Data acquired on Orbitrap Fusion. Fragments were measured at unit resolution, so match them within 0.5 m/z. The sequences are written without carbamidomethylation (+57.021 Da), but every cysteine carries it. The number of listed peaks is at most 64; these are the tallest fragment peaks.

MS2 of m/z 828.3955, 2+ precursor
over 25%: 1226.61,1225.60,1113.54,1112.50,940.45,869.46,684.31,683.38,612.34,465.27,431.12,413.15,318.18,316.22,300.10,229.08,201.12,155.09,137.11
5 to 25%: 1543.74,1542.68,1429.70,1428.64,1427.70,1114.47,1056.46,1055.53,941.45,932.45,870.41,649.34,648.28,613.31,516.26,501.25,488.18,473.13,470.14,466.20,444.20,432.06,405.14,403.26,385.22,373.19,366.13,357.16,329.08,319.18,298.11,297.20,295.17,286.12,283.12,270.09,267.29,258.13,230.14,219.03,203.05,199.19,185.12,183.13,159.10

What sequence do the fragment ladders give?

The precursor at m/z 828.3955 with charge 2+ has a neutral mass of 1654.776 Da.

The y series is read from the C-terminus and starts from water plus a proton (19.018):
y(n) 155.09: +136.07 = a gap (residues unknown)
y(n) 318.18: +163.09 = Y
y(n) 465.27: +147.09 = F
y(n) 612.34: +147.07 = F
y(n) 683.38: +71.04 = A
y(n) 869.46: +186.08 = W
y(n) 940.45: +70.99 = A
y(n) 1055.53: +115.08 = D
y(n) 1112.50: +56.97 = G
y(n) 1225.60: +113.10 = L/I
y(n) 1427.70: +202.10 = possibly A + M, or D + S, or T + T (order not shown)
y(n) 1542.68: +114.98 = D
Mass difference, last y ion to MH+: 113.10 = L/I

Reading from the N-terminal end, the b series starts at a proton (1.007):
b2 229.08: +228.07 = possibly D + L/I, or E + V, or M + P, or N + N (order not shown)
b3 316.22: +87.14 = S
b4 431.12: +114.90 = D

From these steps alone: LDSDLGDAWAFFY[136.07]. Mass does not tell L from I, so L stands for either.

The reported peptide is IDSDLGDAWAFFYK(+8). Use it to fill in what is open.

- K(+8): calculated 136.109, observed 136.07
Total: 1654.776 Da calculated, 1654.776 Da from the precursor.

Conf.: very high
What each peak is: y1-H2O 137.11, y1 155.09, immonium W 159.10, a2 201.12, b2 229.08, b3-H2O 298.11, y2-H2O 300.10, b3 316.22, y2 318.18, a4 403.26, b4-H2O 413.15, b4 431.12, b4 isotope 432.06, y3 465.27, y3 isotope 466.20, a5 516.26, y4 612.34, y5 683.38, y6 869.46, y6 isotope 870.41, y7 940.45, y7 isotope 941.45, y8 1055.53, y8 isotope 1056.46, y9 1112.50, y9 isotope 1113.54, y10 1225.60, y12 1427.70, y13 1542.68, y13 isotope 1543.74